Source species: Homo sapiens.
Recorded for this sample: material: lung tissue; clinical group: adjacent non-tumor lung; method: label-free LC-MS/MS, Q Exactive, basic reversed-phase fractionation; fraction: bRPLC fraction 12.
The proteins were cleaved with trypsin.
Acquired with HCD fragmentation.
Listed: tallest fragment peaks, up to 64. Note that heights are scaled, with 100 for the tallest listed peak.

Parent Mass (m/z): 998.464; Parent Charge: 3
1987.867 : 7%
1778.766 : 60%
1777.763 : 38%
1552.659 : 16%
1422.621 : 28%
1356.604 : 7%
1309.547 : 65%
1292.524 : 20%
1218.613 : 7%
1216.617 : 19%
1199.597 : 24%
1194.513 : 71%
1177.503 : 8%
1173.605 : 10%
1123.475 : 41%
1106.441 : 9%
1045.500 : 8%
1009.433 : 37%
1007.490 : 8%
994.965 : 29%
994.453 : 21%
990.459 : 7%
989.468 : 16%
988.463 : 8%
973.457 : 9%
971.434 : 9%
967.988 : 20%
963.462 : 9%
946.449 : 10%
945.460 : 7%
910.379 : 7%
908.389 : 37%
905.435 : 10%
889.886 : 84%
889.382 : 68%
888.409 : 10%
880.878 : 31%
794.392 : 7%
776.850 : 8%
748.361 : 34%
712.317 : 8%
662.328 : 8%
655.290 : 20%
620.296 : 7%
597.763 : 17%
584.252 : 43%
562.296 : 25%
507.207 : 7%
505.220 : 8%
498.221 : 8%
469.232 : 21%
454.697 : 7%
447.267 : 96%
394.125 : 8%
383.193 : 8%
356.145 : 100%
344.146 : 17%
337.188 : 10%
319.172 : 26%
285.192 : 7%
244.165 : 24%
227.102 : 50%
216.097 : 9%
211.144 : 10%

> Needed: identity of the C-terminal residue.
It is arginine (R).

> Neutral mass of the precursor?
2992.370 Da, where the mass equals 3 times (m/z − 1.00728).

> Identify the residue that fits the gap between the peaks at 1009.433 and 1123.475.
That is a gap of 114.042, so it matches asparagine (N) (residue mass 114.043).

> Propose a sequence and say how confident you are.
[+43.0058]-KLDDYLNTPLPEEIDANTC[+57.0215]GEDKGSR
Confidence: confident, 99%

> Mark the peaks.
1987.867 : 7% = none
1778.766 : 60% = y16 13C
1777.763 : 38% = y16
1552.659 : 16% = none
1422.621 : 28% = y13
1356.604 : 7% = none
1309.547 : 65% = y12
1292.524 : 20% = y12-NH3
1218.613 : 7% = none
1216.617 : 19% = b10
1199.597 : 24% = b10-NH3
1194.513 : 71% = y11
1177.503 : 8% = none
1173.605 : 10% = none
1123.475 : 41% = y10
1106.441 : 9% = y10-NH3
1045.500 : 8% = none
1009.433 : 37% = y9
1007.490 : 8% = none
994.965 : 29% = none
994.453 : 21% = y18^2
990.459 : 7% = none
989.468 : 16% = none
988.463 : 8% = b8-H2O
973.457 : 9% = none
971.434 : 9% = none
967.988 : 20% = none
963.462 : 9% = none
946.449 : 10% = none
945.460 : 7% = none
910.379 : 7% = none
908.389 : 37% = y8
905.435 : 10% = b7
889.886 : 84% = y16^2 13C
889.382 : 68% = y16^2
888.409 : 10% = b7-NH3
880.878 : 31% = y16-NH3^2
794.392 : 7% = none
776.850 : 8% = none
748.361 : 34% = y7
712.317 : 8% = none
662.328 : 8% = none
655.290 : 20% = PEEIDA internal
620.296 : 7% = none
597.763 : 17% = y11^2
584.252 : 43% = PEEID internal
562.296 : 25% = y5
507.207 : 7% = LDDY internal
505.220 : 8% = y9^2
498.221 : 8% = b4-NH3
469.232 : 21% = LPEE internal
454.697 : 7% = y8^2
447.267 : 96% = y4
394.125 : 8% = DDY internal
383.193 : 8% = b3-NH3
356.145 : 100% = PEE internal
344.146 : 17% = LDD internal
337.188 : 10% = none
319.172 : 26% = y3
285.192 : 7% = b2
244.165 : 24% = none
227.102 : 50% = PE internal
216.097 : 9% = NT internal
211.144 : 10% = PL internal

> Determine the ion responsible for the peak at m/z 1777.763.
Ion: y16. m/z: 1777.763. Corresponds to the last 16 residues (PEEIDANTCGEDKGSR), charge 1+.

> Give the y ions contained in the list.
y3, y4, y5, y7, y8, y9, y10, y11, y12, y13, y16 and y18.